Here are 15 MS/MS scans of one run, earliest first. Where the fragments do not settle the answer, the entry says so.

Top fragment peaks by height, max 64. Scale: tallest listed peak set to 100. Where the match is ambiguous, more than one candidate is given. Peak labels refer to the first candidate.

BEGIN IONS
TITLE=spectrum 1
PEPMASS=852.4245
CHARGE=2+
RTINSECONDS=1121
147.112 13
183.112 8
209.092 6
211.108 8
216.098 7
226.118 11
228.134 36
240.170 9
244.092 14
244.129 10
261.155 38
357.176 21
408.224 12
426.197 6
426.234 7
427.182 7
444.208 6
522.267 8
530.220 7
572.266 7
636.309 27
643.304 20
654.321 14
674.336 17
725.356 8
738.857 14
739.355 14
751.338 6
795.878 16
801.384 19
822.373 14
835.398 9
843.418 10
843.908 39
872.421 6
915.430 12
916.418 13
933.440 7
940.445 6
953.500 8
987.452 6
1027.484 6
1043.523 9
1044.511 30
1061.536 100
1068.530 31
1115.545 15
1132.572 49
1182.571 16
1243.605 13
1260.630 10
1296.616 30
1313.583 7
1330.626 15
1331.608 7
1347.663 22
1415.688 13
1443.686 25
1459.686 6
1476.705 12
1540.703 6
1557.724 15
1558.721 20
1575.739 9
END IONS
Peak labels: 147.112 [y(1)] | 261.155 [y(2)] | 408.224 [y(3)] | 522.267 [y(4)] | 636.309 [y(5)] | 751.338 [y(6)] | 822.373 [y(7)] | 1061.536 [y(9)] | 1132.572 [y(10)] | 1260.630 [y(11)] | 1347.663 [y(12)] | 674.336 [y(12)++] | 1476.705 [y(13)] | 738.857 [y(13)++] | 795.878 [y(14)++] | 228.134 [b(2)] | 357.176 [b(3)] | 444.208 [b(4)] | 572.266 [b(5)] | 643.304 [b(6)] | 953.500 [b(9)] | 1068.530 [b(10)] | 1182.571 [b(11)] | 1296.616 [b(12)] | 1443.686 [b(13)] | 1557.724 [b(14)] | 244.129 [y(2)-NH3] | 1043.523 [y(9)-H2O] | 1044.511 [y(9)-NH3] | 1115.545 [y(10)-NH3] | 1243.605 [y(11)-NH3] | 1330.626 [y(12)-NH3] | 1459.686 [y(13)-NH3] | 211.108 [b(2)-NH3] | 426.197 [b(4)-H2O] | 427.182 [b(4)-NH3] | 1540.703 [b(14)-NH3] | 1415.688 [a(13)] | 843.418 [parent-H2O++] | 843.908 [parent-NH3++] | 216.098 [int(SQ)] | 240.170 [int(PK[Methyl])] | 244.092 [int(NE)] | 426.234 [int(PK[Methyl]AD)] | 654.321 [int(PK[Methyl]ADNN)] | 739.355 [y(13)++ iso1] | 1558.721 [b(14) iso1]
Ranking:
- LNESQAPK[Methyl]ADNNFNK | 85%
Mods: methylation on K8
Formula: C72H114N22O26
Matched intensity: 85%
Cleavages seen: 13 of 14
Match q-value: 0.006

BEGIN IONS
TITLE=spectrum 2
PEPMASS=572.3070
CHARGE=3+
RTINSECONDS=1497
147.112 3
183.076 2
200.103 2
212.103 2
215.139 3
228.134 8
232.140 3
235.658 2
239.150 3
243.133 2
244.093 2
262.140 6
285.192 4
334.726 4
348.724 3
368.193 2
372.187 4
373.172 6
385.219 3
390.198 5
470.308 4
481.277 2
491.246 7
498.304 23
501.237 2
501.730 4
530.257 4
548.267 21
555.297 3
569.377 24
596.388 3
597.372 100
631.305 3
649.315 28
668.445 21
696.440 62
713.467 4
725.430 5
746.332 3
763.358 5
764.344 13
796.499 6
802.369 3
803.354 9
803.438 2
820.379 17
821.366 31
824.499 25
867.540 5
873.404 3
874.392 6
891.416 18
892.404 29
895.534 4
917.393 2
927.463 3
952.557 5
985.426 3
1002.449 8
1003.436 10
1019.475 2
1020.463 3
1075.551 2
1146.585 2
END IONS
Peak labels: none made
Ranking: unassigned

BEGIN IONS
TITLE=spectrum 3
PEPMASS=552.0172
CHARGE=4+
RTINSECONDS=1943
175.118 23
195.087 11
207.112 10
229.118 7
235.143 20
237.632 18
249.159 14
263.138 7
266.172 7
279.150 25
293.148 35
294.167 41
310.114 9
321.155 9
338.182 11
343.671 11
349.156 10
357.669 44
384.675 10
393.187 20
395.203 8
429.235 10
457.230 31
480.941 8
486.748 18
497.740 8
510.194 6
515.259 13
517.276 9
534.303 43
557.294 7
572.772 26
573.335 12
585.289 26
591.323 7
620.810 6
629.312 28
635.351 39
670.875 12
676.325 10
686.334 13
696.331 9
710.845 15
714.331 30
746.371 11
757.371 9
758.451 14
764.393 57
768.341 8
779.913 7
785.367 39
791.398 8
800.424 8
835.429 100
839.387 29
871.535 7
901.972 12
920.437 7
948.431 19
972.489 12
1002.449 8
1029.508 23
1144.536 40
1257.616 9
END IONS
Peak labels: 175.118 [y(1)] | 338.182 [y(2)] | 534.303 [y(4)] | 635.351 [y(5)] | 764.393 [y(6)] | 835.429 [y(7)] | 972.489 [y(8)] | 486.748 [y(8)++] | 1029.508 [y(9)] | 515.259 [y(9)++] | 1144.536 [y(10)] | 572.772 [y(10)++] | 1257.616 [y(11)] | 629.312 [y(11)++] | 710.845 [y(12)++] | 294.167 [b(2)] | 457.230 [b(3)] | 229.118 [b(3)++] | 585.289 [b(4)] | 293.148 [b(4)++] | 714.331 [b(5)] | 357.669 [b(5)++] | 785.367 [b(6)] | 393.187 [b(6)++] | 948.431 [b(7)] | 321.155 [y(2)-NH3] | 517.276 [y(4)-NH3] | 349.156 [b(5)-NH3++] | 768.341 [b(6)-NH3] | 384.675 [b(6)-NH3++] | 266.172 [a(2)] | 429.235 [a(3)] | 557.294 [a(4)] | 686.334 [a(5)] | 757.371 [a(6)] | 920.437 [a(7)] | 195.087 [int(GH)] | 235.143 [int(VY-CO)] | 263.138 [int(VY)] | 310.114 [int(N[Deamidated]GH)]
Ranking:
- RHYQEAYLN[Deamidated]GHAETPVYR | 99%
Mods: deamidation on N9
Formula: C98H141N29O30
Matched intensity: 77%
Cleavages seen: 15 of 17
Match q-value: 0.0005

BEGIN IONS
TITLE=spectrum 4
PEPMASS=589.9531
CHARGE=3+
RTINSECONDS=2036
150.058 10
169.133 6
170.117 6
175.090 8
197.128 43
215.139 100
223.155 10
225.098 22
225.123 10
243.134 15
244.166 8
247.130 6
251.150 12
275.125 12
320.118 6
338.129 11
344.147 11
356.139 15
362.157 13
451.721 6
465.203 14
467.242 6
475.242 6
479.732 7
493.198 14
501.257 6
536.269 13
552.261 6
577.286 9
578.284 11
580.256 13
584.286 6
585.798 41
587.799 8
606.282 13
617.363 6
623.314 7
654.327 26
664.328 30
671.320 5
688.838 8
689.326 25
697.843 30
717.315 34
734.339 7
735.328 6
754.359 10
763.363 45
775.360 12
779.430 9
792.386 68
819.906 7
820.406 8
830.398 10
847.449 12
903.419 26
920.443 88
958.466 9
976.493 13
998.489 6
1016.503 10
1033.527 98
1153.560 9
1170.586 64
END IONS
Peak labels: 617.363 [y(5)] | 847.449 [y(7)] | 976.493 [y(8)] | 958.466 [y(8)-H2O] | 175.090 [a(2)]
Ranking:
- AMETRAMETEVLETR at M+1 | 55%

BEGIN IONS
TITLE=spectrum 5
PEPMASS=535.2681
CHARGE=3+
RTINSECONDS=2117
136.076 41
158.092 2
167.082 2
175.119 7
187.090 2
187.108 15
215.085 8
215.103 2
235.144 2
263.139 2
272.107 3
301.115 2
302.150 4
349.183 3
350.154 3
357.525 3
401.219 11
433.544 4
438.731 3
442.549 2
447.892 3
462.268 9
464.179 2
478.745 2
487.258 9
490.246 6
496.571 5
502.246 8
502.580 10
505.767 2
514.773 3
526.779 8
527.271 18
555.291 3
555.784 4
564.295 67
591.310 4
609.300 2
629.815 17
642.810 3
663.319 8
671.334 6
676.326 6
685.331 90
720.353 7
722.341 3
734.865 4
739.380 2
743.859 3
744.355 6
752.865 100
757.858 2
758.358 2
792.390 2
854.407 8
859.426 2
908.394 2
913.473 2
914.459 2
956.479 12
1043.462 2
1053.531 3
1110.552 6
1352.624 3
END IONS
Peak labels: 175.119 [y(1)] | 349.183 [y(3)] | 462.268 [y(4)] | 591.310 [y(5)] | 720.353 [y(6)] | 438.731 [y(7)++] | 487.258 [y(8)++] | 564.295 [y(10)++] | 629.815 [y(11)++] | 671.334 [y(12)++] | 447.892 [y(12)+++] | 752.865 [y(13)++] | 502.246 [y(13)+++] | 263.139 [b(2)] | 158.092 [y(1)-NH3] | 859.426 [y(7)-NH3] | 956.479 [y(8)-NH3] | 478.745 [y(8)-NH3++] | 1053.531 [y(9)-NH3] | 526.779 [y(9)-H2O++] | 527.271 [y(9)-NH3++] | 1110.552 [y(10)-NH3] | 555.291 [y(10)-H2O++] | 555.784 [y(10)-NH3++] | 743.859 [y(13)-H2O++] | 744.355 [y(13)-NH3++] | 663.319 [b(12)-NH3++] | 235.144 [a(2)] | 187.090 [int(T[Dehydrated]M-CO)] | 215.085 [int(T[Dehydrated]M)] | 272.107 [int(T[Dehydrated]MG)] | 609.300 [int(PPREE)] | 136.076 [imm Y] | 502.580 [y(13)+++ iso1]
Ranking:
- VYT[Dehydrated]MGPPREELSSR | 90%
Mods: dehydration on T3
Formula: C69H110N20O22S
Matched intensity: 66%
Cleavages seen: 11 of 13
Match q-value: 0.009

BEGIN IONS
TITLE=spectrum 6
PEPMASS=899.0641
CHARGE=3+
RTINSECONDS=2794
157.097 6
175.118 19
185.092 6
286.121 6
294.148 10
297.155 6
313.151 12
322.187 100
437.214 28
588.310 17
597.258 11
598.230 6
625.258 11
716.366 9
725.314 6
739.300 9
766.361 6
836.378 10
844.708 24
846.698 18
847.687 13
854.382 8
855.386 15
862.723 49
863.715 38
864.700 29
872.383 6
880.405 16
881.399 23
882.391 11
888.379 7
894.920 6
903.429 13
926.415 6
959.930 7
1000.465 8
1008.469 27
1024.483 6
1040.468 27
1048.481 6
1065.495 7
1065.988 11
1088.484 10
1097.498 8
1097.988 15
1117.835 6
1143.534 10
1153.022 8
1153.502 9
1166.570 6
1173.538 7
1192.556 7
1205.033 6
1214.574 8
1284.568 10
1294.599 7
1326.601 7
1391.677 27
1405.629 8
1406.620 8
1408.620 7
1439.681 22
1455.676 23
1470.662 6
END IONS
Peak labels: 294.148 [y(2)] | 597.258 [y(5)] | 725.314 [y(6)] | 888.379 [y(7)] | 1088.484 [y(9)] | 1455.676 [y(13)] | 926.415 [y(16)++] | 1040.468 [y(18)++] | 1097.498 [y(19)++] | 1205.033 [y(21)++] | 286.121 [b(3)] | 1166.570 [y(11)-CH4SO] | 1391.677 [y(13)-CH4SO] | 1008.469 [y(18)-CH4SO++] | 1065.495 [y(19)-CH4SO++] | 598.230 [b(6)-NH3] | 1065.988 [y(19)-CH4SO++ iso1]
Ranking:
- MGPSQNPMMQHPQAASIYQSSEM[Oxidation]K at M+1 | 90%
Mods: oxidation on M23
Formula: C111H176N32O38S4
Matched intensity: 23%
Cleavages seen: 10 of 23
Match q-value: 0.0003

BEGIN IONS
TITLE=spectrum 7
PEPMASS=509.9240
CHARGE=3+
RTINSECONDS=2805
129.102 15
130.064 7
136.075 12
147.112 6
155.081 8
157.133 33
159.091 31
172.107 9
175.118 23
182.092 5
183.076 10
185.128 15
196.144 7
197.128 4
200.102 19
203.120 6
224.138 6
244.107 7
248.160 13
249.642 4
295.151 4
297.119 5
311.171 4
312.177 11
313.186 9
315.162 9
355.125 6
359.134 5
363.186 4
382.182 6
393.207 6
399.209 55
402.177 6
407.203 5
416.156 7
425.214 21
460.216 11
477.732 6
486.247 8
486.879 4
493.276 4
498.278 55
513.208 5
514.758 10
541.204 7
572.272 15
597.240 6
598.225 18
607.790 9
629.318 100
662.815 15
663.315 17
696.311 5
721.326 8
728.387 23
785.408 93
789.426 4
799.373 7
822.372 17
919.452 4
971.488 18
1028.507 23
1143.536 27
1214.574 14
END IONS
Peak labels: none made
Ranking: none found

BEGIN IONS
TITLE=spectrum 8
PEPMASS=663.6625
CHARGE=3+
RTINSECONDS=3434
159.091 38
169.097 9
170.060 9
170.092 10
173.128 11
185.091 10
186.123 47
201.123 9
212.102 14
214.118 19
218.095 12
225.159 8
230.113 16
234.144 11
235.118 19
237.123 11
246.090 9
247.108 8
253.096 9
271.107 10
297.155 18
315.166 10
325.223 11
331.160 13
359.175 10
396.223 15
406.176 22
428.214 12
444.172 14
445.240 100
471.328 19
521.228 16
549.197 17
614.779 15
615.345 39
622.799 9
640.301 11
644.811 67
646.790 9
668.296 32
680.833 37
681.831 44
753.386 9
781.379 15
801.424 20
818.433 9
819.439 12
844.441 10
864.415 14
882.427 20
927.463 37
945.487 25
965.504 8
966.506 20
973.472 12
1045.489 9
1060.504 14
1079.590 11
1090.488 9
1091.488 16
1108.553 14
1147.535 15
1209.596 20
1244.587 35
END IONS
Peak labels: 234.144 [y(2)] | 445.240 [y(4)] | 615.345 [y(6)] | 801.424 [y(7)] | 973.472 [y(9)] | 1060.504 [y(10)] | 1147.535 [y(11)] | 1244.587 [y(12)] | 622.799 [y(12)++] | 214.118 [b(2)] | 315.166 [b(3)] | 331.160 [y(3)-NH3] | 428.214 [y(4)-NH3] | 297.155 [b(3)-H2O] | 396.223 [b(4)-H2O] | 186.123 [a(2)] | 444.172 [int(PSSGD)] | 159.091 [imm W]
Ranking:
- NVTVTQTPSSGDWGLPNSK at M+1 | 99%
Mods: none
Formula: C85H134N24O31
Matched intensity: 37%
Cleavages seen: 10 of 18
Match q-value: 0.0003

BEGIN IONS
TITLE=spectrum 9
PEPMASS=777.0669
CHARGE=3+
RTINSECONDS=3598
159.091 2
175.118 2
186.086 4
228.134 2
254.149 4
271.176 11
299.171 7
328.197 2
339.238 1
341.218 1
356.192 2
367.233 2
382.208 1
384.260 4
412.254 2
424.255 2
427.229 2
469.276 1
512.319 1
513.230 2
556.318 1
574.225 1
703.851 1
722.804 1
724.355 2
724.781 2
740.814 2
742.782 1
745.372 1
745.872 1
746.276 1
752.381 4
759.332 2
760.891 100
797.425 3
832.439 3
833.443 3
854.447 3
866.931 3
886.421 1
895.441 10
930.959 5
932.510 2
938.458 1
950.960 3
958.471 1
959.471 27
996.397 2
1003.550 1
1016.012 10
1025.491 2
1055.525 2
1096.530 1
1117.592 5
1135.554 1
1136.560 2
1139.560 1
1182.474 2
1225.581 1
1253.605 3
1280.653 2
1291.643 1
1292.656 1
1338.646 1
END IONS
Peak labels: 175.118 [y(1)] | 556.318 [y(5)] | 797.425 [y(8)] | 854.447 [y(9)] | 1139.560 [y(12)] | 1253.605 [y(14)] | 760.891 [y(16)++] | 866.931 [y(18)++] | 895.441 [y(19)++] | 930.959 [y(20)++] | 959.471 [y(21)++] | 1016.012 [y(22)++] | 186.086 [b(3)] | 299.171 [b(4)] | 412.254 [b(5)] | 469.276 [b(6)] | 271.176 [y(2)-NH3] | 703.851 [y(15)-NH3++] | 752.381 [y(16)-NH3++] | 950.960 [y(21)-NH3++] | 384.260 [a(5)] | 228.134 [int(NL)] | 341.218 [int(GGLL)] | 382.208 [int(GPNL)]
Ranking:
- AGGLLGAGPDPR[Methyl]GGGPMGPGSGPNLR | 85%
Mods: methylation on R12
Formula: C98H161N33O31S
Matched intensity: 75%
Cleavages seen: 13 of 25
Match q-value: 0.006

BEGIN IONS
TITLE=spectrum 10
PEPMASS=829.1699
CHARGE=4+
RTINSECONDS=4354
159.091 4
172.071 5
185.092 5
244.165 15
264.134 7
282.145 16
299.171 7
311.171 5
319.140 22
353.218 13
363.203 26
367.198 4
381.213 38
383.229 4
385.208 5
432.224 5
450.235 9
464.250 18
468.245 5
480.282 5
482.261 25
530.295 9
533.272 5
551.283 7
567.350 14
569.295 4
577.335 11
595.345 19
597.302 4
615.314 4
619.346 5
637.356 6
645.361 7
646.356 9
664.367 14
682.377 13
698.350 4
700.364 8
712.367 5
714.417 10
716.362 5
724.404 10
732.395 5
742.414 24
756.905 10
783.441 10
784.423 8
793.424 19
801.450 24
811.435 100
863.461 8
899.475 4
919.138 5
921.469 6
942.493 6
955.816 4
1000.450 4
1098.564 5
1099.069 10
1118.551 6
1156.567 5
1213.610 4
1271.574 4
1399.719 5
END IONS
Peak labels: 244.165 [y(2)] | 530.295 [y(5)] | 1399.719 [y(13)] | 700.364 [y(13)++] | 756.905 [y(14)++] | 863.461 [y(16)++] | 942.493 [y(18)++] | 1098.564 [y(21)++] | 172.071 [b(2)] | 319.140 [b(3)] | 432.224 [b(4)] | 1118.551 [b(10)] | 1099.069 [y(21)++ iso1]
Ranking:
- NGFIQSLKDDPSQSANVLGEAQK[Methyl]LNDSQAPK | 20%
- NGFIQSLKDDPSQSANVLGE[Methyl]AQKLNDSQAPK | 10%
- NGFIQSLKDDPSQSANVLGEAQKLND[Methyl]SQAPK | 10%

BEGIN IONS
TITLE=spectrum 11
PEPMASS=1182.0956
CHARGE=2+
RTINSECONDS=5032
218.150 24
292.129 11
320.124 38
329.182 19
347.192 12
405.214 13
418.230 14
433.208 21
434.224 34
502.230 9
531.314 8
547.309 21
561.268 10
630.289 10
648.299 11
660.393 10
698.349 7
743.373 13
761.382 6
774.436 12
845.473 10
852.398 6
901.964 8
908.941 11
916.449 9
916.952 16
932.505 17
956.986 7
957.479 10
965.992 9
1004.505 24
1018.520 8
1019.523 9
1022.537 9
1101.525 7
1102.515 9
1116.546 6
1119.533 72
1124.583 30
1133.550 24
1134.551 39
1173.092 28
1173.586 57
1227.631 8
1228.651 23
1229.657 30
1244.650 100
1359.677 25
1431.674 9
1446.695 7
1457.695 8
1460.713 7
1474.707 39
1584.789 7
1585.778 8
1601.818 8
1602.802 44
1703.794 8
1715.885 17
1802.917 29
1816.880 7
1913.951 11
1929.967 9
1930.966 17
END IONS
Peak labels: none made
Ranking: no confident match

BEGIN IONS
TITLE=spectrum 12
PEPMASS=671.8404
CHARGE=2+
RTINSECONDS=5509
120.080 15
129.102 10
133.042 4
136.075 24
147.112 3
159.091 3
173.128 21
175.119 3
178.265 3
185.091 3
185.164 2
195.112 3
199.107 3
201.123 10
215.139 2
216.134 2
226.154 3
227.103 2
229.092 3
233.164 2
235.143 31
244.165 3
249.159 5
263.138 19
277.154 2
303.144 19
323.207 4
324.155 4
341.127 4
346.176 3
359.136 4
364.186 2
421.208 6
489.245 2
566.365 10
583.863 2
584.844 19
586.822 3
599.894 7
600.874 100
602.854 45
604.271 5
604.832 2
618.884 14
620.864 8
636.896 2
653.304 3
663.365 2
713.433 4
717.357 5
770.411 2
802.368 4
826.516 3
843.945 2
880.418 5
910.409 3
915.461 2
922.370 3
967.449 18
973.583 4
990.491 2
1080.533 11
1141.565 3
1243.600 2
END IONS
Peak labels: 303.144 [y(2)] | 489.245 [y(4)] | 604.271 [y(5)] | 717.357 [y(6)] | 880.418 [y(7)] | 967.449 [y(8)] | 1080.533 [y(9)] | 1243.600 [y(10)] | 263.138 [b(2)] | 235.143 [a(2)] | 346.176 [int(YIS-H2O)] | 364.186 [int(YIS)] | 120.080 [imm F] | 136.075 [imm Y]
Ranking:
- VYISYLDSVHF | 99%
Mods: none
Formula: C65H91N13O18
Matched intensity: 31%
Cleavages seen: 8 of 10
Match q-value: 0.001

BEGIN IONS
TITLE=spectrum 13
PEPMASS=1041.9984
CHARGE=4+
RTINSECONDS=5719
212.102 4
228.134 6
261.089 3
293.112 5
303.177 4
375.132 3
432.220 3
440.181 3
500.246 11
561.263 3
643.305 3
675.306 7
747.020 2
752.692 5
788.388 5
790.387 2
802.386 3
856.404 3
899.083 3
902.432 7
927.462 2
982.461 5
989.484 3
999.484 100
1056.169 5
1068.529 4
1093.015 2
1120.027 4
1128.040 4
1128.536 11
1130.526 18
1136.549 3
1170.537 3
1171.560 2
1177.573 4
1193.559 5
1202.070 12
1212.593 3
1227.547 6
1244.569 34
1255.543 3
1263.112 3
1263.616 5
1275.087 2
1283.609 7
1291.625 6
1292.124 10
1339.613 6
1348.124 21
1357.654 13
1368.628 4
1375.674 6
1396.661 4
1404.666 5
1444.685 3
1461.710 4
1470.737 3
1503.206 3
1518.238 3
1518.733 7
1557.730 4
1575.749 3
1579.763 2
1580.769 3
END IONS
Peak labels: 303.177 [y(2)] | 432.220 [y(3)] | 561.263 [y(4)] | 675.306 [y(5)] | 788.388 [y(6)] | 902.432 [y(7)] | 999.484 [y(8)] | 500.246 [y(8)++] | 1130.526 [y(9)] | 1244.569 [y(10)] | 1357.654 [y(11)] | 1470.737 [y(12)] | 228.134 [b(2)] | 643.305 [b(6)] | 1068.529 [b(10)] | 1557.730 [b(14)] | 1093.015 [b(19)++] | 1128.536 [b(20)++] | 752.692 [b(20)+++] | 1202.070 [b(21)++] | 1283.609 [b(22)++] | 1348.124 [b(23)++] | 899.083 [b(23)+++] | 1404.666 [b(24)++] | 1518.238 [b(26)++] | 1056.169 [b(27)+++] | 982.461 [y(8)-NH3] | 1227.547 [y(10)-NH3] | 1120.027 [b(20)-NH3++] | 1193.559 [b(21)-NH3++] | 1275.087 [b(22)-NH3++] | 1339.613 [b(23)-NH3++] | 212.102 [int(PN)] | 293.112 [int(YE)] | 440.181 [int(FYE)] | 1518.733 [b(26)++ iso1]
Ranking:
- LNESQAPK[Methyl]ADNNFNKEQQNAFYEILNMPNLNEEQR | 55%
- LNESQAPKAD[Methyl]NNFNKEQQNAFYEILNMPNLNEEQR | 30%

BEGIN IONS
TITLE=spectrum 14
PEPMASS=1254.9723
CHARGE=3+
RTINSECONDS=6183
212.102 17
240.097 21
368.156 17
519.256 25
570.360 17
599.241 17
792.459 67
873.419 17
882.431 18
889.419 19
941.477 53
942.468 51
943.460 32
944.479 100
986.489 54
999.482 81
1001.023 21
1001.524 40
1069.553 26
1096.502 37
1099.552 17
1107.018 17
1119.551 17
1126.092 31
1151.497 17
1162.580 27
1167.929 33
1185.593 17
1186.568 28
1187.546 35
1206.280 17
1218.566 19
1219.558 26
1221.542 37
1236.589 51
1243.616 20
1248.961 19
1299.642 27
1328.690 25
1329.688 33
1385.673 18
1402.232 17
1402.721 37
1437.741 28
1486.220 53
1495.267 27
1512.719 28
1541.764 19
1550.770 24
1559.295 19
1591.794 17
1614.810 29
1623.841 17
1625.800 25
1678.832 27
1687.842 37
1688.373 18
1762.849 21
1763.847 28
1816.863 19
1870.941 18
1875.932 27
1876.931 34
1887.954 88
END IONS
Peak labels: 792.459 [y(7)] | 1887.954 [y(16)] | 944.479 [y(16)++] | 1001.023 [y(17)++] | 1069.553 [y(18)++] | 1126.092 [y(19)++] | 1328.690 [y(22)++] | 1402.232 [y(23)++] | 1437.741 [y(24)++] | 1167.929 [y(29)+++] | 519.256 [b(4)] | 889.419 [b(7)] | 1512.719 [b(12)] | 1625.800 [b(13)] | 1762.849 [b(14)] | 1875.932 [b(15)] | 1486.220 [b(24)++] | 570.360 [y(5)-H2O] | 1870.941 [y(16)-NH3] | 1678.832 [y(28)-NH3++] | 873.419 [b(14)-NH3++] | 1248.961 [parent-H2O+++] | 1001.524 [y(17)++ iso1] | 1763.847 [b(14) iso1] | 1876.931 [b(15) iso1]
Ranking:
- FNKEQQNAFYEILHLPNLNEEQRN[Deamidated]GFIQSLK | 85%
Mods: deamidation on N24
Formula: C169H256N46O52
Matched intensity: 44%
Cleavages seen: 10 of 30

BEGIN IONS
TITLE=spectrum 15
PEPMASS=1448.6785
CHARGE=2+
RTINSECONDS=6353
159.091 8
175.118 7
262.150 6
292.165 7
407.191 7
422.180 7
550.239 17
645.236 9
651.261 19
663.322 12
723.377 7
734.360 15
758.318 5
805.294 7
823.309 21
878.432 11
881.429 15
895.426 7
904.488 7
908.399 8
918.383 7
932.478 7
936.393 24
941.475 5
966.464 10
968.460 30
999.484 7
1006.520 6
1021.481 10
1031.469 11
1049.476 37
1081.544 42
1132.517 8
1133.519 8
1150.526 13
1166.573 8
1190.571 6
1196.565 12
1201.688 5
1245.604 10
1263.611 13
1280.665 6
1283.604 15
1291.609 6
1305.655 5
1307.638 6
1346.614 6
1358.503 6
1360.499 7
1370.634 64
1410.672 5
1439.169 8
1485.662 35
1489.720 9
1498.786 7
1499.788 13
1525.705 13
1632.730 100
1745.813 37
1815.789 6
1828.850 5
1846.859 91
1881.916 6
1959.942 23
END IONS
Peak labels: 175.118 [y(1)] | 262.150 [y(2)] | 422.180 [y(3)] | 550.239 [y(4)] | 663.322 [y(5)] | 734.360 [y(6)] | 881.429 [y(7)] | 968.460 [y(8)] | 1081.544 [y(9)] | 1196.565 [y(10)] | 1283.604 [y(11)] | 1370.634 [y(12)] | 1485.662 [y(13)] | 1632.730 [y(14)] | 1745.813 [y(15)] | 1846.859 [y(16)] | 1959.942 [y(17)] | 292.165 [b(2)] | 407.191 [b(3)] | 651.261 [b(5)] | 823.309 [b(7)] | 936.393 [b(8)] | 1049.476 [b(9)] | 1150.526 [b(10)] | 1263.611 [b(11)] | 1410.672 [b(12)] | 1525.705 [b(13)] | 1828.850 [y(16)-H2O] | 805.294 [b(7)-H2O] | 918.383 [b(8)-H2O] | 1031.469 [b(9)-H2O] | 1132.517 [b(10)-H2O] | 1245.604 [b(11)-H2O] | 908.399 [a(8)] | 1021.481 [a(9)] | 1439.169 [parent-H2O++] | 1133.519 [b(10)-H2O iso1]
Ranking:
- YKDEDGDLITIFDSSDLSFAIQC[Carbamidomethyl]SR at M+1 | 99%
Mods: carbamidomethylation on C23
Formula: C125H191N31O46S
Matched intensity: 80%
Cleavages seen: 21 of 24
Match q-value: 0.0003

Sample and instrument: This sample is of Homo sapiens origin. The study examines alternative splicing of the NCOA3/AIB1 coactivator and identifies a murine isoform lacking exon 5 (AIB1∆5). The isoform was expressed in HEK-293T cells, immunoprecipitated with an AIB1 antibody and analysed by mass spectrometry to map its N-terminal start site. Conditions of this sample: strain: HEK-293T; material: cells; genotype: transient overexpression of murine AIB1 exon 5 skipped isoform (AIB1∆5); time: 24 h after transfection; treatment: pull-down with anti-AIB1 antibody; extract: AIB1 immunoprecipitate. The proteins had been digested by trypsin. Fragmentation: HCD; instrument: Orbitrap Fusion Lumos.